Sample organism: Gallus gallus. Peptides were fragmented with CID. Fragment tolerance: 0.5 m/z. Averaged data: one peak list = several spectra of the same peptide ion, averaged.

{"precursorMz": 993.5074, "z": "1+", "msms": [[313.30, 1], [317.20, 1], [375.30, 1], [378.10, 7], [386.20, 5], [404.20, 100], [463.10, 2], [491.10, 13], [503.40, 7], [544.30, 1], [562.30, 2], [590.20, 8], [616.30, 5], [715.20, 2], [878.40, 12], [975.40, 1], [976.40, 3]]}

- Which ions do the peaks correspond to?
  404.20 y3 +PC[+57.0215]K, 616.30 y5 +LV, 878.40 y7 +YV, 491.10 b4, 590.20 b5 +V, 386.20 y3-H2O, 562.30 a5

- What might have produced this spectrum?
  DYVLVPC[+57.0215]K, probability 0.99